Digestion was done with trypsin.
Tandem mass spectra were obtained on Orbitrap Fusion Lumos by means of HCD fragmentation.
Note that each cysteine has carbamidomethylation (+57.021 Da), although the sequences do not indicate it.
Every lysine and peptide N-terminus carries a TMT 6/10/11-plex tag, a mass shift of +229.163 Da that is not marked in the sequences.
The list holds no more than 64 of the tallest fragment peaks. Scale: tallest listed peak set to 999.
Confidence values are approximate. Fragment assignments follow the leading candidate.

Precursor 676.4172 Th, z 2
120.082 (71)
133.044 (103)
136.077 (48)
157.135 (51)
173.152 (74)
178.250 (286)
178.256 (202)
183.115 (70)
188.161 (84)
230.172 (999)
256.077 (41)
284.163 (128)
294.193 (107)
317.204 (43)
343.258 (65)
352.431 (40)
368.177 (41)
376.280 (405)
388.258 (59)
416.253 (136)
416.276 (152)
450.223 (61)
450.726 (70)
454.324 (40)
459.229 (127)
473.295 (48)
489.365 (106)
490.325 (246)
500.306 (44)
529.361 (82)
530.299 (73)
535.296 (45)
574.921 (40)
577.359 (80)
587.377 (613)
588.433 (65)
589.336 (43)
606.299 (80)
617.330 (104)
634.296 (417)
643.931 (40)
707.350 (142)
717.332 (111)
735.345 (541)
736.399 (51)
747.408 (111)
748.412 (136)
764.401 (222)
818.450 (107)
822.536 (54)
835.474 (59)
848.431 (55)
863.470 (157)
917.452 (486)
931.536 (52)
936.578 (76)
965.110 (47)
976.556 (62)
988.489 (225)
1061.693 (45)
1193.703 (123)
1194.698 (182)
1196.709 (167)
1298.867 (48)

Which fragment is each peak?
| m/z | ion |
|---|---|
| 376.280 | y1 |
| 489.365 | y2 |
| 588.433 | y3 |
| 822.536 | y5 |
| 936.578 | y6 |
| 416.253 | b1 |
| 530.299 | b2 |
| 617.330 | b3 |
| 764.401 | b4 |
| 863.470 | b5 |
| 976.556 | b6 |
| 388.258 | a1 |
| 589.336 | a3 |
| 835.474 | a5 |
| 120.082 | imm. F |
| 230.172 | cleaved tag |

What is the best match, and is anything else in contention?
* WNSFVLK (confident)

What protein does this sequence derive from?
Flavocytochrome c (Dhaf_3768, B8FRM4), residues 410 to 416.